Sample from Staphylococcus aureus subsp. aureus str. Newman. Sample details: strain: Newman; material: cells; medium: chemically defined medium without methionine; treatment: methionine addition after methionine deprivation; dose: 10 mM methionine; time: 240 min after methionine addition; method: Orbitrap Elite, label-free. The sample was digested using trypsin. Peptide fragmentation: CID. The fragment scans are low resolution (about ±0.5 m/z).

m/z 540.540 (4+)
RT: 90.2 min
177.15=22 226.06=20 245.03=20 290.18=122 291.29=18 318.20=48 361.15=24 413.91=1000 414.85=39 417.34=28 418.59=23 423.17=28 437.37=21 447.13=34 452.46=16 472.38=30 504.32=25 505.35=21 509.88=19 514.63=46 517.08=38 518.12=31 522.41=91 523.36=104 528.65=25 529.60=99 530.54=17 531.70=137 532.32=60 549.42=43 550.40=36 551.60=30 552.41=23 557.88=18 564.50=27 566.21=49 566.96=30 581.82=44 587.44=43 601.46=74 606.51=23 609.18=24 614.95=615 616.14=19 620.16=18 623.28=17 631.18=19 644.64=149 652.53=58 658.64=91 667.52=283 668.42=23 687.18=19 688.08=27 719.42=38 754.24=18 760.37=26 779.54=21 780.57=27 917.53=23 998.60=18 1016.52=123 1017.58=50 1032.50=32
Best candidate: (cam)-FIVDKENEVSDPKELIAR, probability 85% / none of these, probability 15%
Mods: carbamidomethylation on the N-terminus
Elemental formula: C95H155N25O32
Calculated mass: 2158.1270 Da
Matched intensity: 54%
Source protein: Cell division protein FtsA (ftsA, P63764)
Precursor neutral mass: 2158.131 Da
Matched peaks:
177.15 a1
290.18 a2
318.20 b2
413.91 y7^2
417.34 b3
472.38 y4
532.32 b4
564.50 y10^2
614.95 y16^3
658.64 b11-H2O^2
667.52 b11^2
1032.50 b8